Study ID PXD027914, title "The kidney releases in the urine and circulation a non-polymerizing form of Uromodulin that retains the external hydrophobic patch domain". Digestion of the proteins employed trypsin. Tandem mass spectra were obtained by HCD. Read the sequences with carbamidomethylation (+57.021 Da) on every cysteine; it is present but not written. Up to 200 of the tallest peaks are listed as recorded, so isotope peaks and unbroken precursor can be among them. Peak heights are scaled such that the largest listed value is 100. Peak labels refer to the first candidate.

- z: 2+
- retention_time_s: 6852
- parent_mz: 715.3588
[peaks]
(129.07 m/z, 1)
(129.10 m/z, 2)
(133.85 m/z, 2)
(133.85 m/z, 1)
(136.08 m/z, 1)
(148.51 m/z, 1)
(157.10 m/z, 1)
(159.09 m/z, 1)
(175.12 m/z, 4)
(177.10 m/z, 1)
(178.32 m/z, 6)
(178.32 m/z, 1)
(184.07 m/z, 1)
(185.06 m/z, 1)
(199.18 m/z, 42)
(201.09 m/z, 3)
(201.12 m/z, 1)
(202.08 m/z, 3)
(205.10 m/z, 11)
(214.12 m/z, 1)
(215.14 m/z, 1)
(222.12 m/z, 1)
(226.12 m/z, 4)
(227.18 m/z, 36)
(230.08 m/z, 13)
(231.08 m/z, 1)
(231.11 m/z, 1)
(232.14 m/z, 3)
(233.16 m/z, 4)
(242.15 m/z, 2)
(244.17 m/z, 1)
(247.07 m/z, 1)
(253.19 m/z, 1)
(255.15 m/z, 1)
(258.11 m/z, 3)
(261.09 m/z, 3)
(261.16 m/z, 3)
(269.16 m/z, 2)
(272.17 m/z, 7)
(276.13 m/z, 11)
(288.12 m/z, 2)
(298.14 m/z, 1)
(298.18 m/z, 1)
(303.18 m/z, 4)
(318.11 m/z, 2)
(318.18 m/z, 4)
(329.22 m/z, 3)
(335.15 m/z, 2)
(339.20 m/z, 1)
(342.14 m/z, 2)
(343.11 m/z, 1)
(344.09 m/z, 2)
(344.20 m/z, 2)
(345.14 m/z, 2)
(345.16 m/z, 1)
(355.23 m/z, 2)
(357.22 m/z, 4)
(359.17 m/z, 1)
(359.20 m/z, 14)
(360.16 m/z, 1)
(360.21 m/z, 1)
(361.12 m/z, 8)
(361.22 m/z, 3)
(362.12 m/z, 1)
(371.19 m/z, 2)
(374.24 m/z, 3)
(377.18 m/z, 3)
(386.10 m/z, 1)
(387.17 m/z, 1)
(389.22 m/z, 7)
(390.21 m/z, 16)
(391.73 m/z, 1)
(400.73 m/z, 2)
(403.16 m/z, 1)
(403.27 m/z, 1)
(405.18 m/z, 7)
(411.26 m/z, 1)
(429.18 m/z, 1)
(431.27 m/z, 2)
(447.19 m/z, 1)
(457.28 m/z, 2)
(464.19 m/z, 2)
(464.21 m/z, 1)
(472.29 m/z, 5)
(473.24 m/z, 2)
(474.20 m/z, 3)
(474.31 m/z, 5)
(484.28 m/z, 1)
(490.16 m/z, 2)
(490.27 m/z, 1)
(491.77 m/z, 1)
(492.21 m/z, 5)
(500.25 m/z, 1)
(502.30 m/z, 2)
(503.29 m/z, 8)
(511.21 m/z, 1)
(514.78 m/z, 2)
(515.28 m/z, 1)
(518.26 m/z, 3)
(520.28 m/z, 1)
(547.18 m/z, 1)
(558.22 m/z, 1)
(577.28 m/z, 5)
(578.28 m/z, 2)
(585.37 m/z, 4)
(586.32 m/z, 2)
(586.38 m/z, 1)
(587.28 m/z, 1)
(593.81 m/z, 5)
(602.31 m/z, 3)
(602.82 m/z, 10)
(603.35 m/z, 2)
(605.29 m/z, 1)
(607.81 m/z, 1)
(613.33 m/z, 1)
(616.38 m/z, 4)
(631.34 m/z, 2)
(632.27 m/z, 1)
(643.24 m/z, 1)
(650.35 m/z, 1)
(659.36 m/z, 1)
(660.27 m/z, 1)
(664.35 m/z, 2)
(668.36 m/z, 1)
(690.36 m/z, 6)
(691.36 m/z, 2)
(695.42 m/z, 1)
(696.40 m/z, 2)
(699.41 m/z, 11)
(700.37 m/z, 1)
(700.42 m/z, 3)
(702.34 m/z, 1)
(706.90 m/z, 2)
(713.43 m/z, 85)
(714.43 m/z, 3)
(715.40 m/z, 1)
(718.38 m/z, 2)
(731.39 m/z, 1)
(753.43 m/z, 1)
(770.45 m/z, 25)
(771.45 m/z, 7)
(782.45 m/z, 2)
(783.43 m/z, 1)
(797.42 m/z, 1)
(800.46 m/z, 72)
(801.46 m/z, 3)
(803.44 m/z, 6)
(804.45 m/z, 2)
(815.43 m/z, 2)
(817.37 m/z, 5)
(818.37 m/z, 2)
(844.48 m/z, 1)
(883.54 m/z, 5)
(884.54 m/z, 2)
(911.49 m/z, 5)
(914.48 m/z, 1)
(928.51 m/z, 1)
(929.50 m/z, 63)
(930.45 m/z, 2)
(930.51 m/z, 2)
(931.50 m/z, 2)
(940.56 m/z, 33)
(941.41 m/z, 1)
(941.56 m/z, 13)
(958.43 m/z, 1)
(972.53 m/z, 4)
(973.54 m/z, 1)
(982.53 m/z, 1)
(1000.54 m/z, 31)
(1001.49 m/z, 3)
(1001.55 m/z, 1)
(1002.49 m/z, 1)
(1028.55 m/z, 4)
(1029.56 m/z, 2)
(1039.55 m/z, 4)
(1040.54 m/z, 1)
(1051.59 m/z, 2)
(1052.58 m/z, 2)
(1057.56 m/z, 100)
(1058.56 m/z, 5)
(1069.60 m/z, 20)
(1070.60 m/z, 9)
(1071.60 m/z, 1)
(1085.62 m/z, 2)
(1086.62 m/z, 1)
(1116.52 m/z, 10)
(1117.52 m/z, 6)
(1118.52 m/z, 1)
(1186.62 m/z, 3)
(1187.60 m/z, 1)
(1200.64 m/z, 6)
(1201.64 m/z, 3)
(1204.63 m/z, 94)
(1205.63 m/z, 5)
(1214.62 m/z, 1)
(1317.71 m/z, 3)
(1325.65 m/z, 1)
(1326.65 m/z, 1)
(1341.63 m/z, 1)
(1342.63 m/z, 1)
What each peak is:
175.12: y1
272.17: y2
359.20: y3
472.29: y4
585.37: y5
699.41: y6
770.45: y7
883.54: y8
940.56: y9
1069.60: y10
1200.64: y11
230.08: b2
361.12: b3
490.16: b4
547.18: b5
660.27: b6
958.43: b9
255.15: y2-NH3
753.43: y7-NH3
1051.59: y10-H2O
343.11: b3-H2O
344.09: b3-NH3
643.24: b6-NH3
941.41: b9-NH3
202.08: a2
632.27: a6
231.08: b2 isotope
360.21: y3 isotope
362.12: b3 isotope
586.38: y5 isotope
700.42: y6 isotope
771.45: y7 isotope
884.54: y8 isotope
941.56: y9 isotope
1052.58: y10-H2O isotope
1070.60: y10 isotope
1071.60: y10 2nd isotope
1201.64: y11 isotope
Proposed sequence: NDMEGLANLLSPR (very strong)
Theoretical neutral mass: 1428.7031 Da
Error: -0.0 ppm
Explained intensity: 20%
Backbone bonds with an ion: 11 of 12
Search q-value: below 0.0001
Likely interfering peptide: LLFGAESPLLSAGR (2+, m/z 715.90): b2 227.18, y2 232.14, y3 303.18, b3 374.24, y4 390.21, b4 431.27, b5 502.30, y5 503.29, y6 616.38, b6 631.34, y7 713.43, b7 718.38, y8 800.46, b8 815.43, b9 928.51, y9 929.50, y10 1000.54, y11 1057.56, y12 1204.63, y13 1317.71